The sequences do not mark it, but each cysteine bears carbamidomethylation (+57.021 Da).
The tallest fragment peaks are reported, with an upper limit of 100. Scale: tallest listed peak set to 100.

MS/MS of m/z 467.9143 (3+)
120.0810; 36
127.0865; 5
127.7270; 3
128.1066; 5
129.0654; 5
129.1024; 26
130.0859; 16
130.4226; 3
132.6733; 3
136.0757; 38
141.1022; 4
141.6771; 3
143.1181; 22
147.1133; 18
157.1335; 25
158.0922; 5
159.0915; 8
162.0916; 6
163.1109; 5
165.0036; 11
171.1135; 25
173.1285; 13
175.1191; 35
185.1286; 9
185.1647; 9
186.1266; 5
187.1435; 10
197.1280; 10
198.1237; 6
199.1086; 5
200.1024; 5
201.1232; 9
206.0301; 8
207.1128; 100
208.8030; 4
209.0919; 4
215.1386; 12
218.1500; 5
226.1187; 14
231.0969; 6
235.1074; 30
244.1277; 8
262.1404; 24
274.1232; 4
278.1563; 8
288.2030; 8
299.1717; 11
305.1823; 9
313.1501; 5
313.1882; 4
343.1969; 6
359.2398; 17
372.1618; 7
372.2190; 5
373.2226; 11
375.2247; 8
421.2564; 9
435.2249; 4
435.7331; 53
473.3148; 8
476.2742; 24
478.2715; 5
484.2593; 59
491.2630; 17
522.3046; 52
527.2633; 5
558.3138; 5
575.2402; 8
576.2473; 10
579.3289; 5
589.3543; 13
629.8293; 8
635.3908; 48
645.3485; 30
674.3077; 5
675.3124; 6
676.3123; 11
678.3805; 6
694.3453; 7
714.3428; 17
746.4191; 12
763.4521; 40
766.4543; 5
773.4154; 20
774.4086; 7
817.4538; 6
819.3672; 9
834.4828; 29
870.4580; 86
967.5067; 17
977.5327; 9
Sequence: SFVTPPQSHFVR
Estimated confidence: secure, 99%
PTMs: none | Elemental formula: C65H96N18O17 | Precursor mass error: +0.7 ppm | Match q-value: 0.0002 | Source protein: RecQ-like DNA helicase BLM (BLM, P54132) | Position in protein: 168-179 | Organism: Homo sapiens | Measured neutral mass: 1400.721 Da | Order taken from the database: S1-F2, V3-T4, P6-Q7, F10-V11
Annotation: 120.0810 [immonium F], 158.0922 [y1-NH3], 175.1191 [y1], 207.1128 [a2], 235.1074 [b2], 313.1501 [internal PQS], 421.2564 [y3], 435.2249 [b4], 435.7331 [y7++], 484.2593 [y8++], 558.3138 [y4], 645.3485 [y5], 870.4580 [y7], 967.5067 [y8]

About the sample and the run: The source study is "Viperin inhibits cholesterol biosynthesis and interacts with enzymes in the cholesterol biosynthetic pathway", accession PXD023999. The sample originates from Homo sapiens. Sample conditions: strain: HEK293T; material: cells; genotype: 3x-FLAG-viperin overexpression; treatment: anti-FLAG pull-down; extract: anti-FLAG immunoprecipitation. The digest was prepared with trypsin. These are HCD spectra acquired on Orbitrap Fusion.